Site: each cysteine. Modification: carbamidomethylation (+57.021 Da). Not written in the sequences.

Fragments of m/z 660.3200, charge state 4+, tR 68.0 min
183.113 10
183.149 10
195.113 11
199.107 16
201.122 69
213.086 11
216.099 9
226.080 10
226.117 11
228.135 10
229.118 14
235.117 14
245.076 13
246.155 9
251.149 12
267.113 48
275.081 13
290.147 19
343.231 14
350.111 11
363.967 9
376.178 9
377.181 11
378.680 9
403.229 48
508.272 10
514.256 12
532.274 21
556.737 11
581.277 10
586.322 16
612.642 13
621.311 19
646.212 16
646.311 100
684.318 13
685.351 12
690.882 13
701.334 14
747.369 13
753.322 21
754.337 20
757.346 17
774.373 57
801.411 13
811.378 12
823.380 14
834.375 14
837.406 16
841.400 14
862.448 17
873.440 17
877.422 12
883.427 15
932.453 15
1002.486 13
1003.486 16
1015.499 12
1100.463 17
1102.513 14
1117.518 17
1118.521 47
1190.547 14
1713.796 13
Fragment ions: y2 +DR at 290.147, y3 +I at 403.229, y4 +E at 532.274, y5 +N at 646.311, y6 +Q at 774.373, y7 +V at 873.440, y8 +E at 1002.486, y9 +D at 1117.518, y11 2+ +HI at 684.318, y21 3+ at 837.406, b6 at 701.334, b15 2+ at 883.427, b19 2+ at 1118.521, y4-H2O at 514.256, y6-NH3 at 757.346, y6-H2O 2+ at 378.680, y8 13C at 1003.486
Best hit: KGEKEQ[+0.9840]QEAIEHIDEVQNEIDR (very likely) / KGEKEQQ[+0.9840]EAIEHIDEVQNEIDR (long shot)
Error: -0.3 ppm
Precursor neutral mass: 2637.251 Da
Stretches of unproven order: G2-Q6, Q7-E11, H12-I13, D21-R22

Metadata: This sample is of Homo sapiens origin. Experimental condition: material: cultured cells; fraction: HILIC fraction 13. Cleavage enzyme: trypsin. Precursor fragmentation: HCD.